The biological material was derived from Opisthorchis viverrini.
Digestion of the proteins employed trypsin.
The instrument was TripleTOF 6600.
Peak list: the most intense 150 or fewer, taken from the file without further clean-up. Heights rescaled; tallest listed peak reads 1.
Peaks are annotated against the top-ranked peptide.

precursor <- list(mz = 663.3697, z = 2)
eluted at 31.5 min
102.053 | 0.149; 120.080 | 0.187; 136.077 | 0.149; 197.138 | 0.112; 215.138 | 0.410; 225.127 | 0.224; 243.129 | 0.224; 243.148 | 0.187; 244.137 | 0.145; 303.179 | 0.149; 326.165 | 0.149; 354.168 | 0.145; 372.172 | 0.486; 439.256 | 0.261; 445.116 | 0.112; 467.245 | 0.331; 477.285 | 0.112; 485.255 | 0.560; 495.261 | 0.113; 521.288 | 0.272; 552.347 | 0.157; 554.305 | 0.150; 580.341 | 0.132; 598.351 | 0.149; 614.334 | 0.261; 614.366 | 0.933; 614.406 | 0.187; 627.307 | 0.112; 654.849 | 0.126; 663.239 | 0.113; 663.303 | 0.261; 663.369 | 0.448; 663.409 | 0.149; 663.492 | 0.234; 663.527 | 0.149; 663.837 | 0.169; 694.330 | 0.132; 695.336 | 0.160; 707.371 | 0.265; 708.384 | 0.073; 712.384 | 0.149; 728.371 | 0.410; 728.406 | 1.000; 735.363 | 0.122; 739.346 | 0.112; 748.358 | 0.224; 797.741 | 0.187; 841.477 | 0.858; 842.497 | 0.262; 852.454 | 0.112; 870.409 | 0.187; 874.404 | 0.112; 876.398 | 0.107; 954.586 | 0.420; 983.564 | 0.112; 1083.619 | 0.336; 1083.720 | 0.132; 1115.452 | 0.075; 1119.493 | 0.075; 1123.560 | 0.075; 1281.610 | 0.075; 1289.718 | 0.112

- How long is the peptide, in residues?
  Length: 12 residues.

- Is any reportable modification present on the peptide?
  Negative.

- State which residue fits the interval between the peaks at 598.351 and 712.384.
  The residue matching the gap of 114.033 is asparagine (N), residue mass 114.043.

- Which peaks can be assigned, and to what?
  * 303.179 = y3
* 614.366 = y6
* 728.406 = y7
* 841.477 = y8
* 954.586 = y9
* 1083.619 = y10
* 372.172 = b3
* 485.255 = b4
* 598.351 = b5
* 712.384 = b6
* 225.127 = b2-H2O
* 354.168 = b3-H2O
* 467.245 = b4-H2O
* 580.341 = b5-H2O
* 215.138 = a2
* 654.849 = parent-NH3 2+

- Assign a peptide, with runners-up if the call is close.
  ELELINPTLAGR
P(correct): 0.99
Could also be: -

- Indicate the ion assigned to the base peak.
  That's y7 at m/z 728.406, in other words the last 7 residues (NPTLAGR), charge 1+.